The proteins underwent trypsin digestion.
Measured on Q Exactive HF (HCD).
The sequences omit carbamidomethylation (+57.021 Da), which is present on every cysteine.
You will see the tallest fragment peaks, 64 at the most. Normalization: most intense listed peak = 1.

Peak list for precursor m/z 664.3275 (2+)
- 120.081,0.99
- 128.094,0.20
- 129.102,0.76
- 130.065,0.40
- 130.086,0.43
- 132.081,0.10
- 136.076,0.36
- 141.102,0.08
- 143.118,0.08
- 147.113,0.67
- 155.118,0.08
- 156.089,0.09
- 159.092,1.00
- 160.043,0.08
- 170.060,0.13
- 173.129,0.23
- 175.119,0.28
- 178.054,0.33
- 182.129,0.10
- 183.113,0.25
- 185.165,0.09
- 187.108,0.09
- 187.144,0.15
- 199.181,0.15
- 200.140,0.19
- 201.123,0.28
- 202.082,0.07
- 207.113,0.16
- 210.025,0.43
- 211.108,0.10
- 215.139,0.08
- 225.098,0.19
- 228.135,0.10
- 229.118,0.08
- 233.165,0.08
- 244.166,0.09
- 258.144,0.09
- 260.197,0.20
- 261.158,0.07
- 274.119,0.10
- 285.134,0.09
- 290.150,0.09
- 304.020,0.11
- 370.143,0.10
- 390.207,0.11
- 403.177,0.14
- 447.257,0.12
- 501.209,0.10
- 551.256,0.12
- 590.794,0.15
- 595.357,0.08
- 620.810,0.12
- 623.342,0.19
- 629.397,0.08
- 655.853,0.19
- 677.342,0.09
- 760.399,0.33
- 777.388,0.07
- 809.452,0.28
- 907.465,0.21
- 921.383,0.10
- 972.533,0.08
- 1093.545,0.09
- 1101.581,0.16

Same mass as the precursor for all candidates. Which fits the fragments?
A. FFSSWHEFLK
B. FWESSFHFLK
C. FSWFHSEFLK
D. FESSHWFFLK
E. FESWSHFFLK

Best fit: C
b and y ions that find a matching peak: 4 for A, 4 for B, 8 for C, 4 for D and 4 for E.

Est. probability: 99%
Marked peaks: 147.113 = y(1) +K; 260.197 = y(2) +L; 623.342 = y(5) +SEF; 760.399 = y(6) +H; 907.465 = y(7) +F; 1093.545 = y(8) +W; 590.794 = y(9)++ +S; 921.383 = b(7); 129.102 = y(1)-H2O; 130.086 = y(1)-NH3; 403.177 = b(3)-H2O; 207.113 = a(2); 501.209 = internal FHSE; 120.081 = Imm-F; 159.092 = Imm-W